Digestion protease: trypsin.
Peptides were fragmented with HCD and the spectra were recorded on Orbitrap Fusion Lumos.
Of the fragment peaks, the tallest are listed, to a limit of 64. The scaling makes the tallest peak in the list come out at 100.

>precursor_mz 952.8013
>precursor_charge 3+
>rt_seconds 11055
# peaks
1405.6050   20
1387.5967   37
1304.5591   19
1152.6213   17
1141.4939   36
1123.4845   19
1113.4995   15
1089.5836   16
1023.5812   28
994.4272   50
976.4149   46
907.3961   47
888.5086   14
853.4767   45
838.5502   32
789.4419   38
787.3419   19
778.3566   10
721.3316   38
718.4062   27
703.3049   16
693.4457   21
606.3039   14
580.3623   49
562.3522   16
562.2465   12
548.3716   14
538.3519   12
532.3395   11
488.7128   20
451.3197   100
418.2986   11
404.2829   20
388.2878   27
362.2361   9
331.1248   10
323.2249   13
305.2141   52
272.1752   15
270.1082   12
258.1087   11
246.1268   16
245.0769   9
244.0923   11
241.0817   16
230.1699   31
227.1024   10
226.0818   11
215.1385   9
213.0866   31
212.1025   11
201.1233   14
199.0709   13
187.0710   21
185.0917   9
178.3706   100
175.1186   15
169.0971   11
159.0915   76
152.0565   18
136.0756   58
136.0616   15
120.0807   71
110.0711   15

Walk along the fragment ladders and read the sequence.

The uncharged mass of the precursor at m/z 952.8013 (3+) is 2855.382 Da.

The y ions, taken from the C-terminus, build up from water plus a proton (19.018):
y1 451.3197: +432.3019 = K(+304.21)
y2 580.3623: +129.0426 = E
y3 693.4457: +113.0834 = L/I
y4 853.4767: +160.0310 = C(+57.02)
y6 1023.5812: +170.1045 = a mass that would fit A + V, or G + L/I
y7 1152.6213: +129.0401 = E
Mass difference, last y ion to MH+: 1703.77 = residues left unassigned

b ions: N-terminus first, starting mass one proton (1.007):
b1 362.2361: +361.2288 = G with the terminal +304.21
b3 606.3039: +244.0678 = a mass that would fit D + E
b4 721.3316: +115.0277 = D
b5 778.3566: +57.0250 = G
b6 907.3961: +129.0395 = E
b7 994.4272: +87.0311 = S
b8 1141.4939: +147.0667 = F
b9 1304.5591: +163.0652 = Y
b10 1405.6050: +101.0459 = T

From b 1405.6050, y 1152.6213 and the neutral mass: 299.17 = a mass that would fit L/I + W

Reading, N- to C-terminus: [+304.2071]-G[244.0678 Da]DGESFYT[299.17 Da]E[170.1045 Da]C[+57.0215]LEK[+304.2071] (unresolved stretches are given as masses). L stands for leucine or isoleucine, which have the same mass.

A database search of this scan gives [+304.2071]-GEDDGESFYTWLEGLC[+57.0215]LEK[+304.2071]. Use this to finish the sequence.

244.0678 Da is ED, whose residues add up to 244.070.
299.17 Da is WL, whose residues add up to 299.163.
170.1045 Da is GL, whose residues add up to 170.106.
Whole peptide: calculated 2855.382 Da, measured 2855.382.

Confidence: firm
Labelled peaks:
ion	m/z
y1	451.3197
y2	580.3623
y3	693.4457
y4	853.4767
y6	1023.5812
y7	1152.6213
b1	362.2361
b3	606.3039
b4	721.3316
b5	778.3566
b6	907.3961
b7	994.4272
b8	1141.4939
b9	1304.5591
b10	1405.6050
y2-H2O	562.3522
b7-H2O	976.4149
b8-H2O	1123.4845
b10-H2O	1387.5967
a8	1113.4995
GE internal	187.0710
ED internal	245.0769
imm. F	120.0807
imm. Y	136.0756
imm. W	159.0915
tag ion	305.2141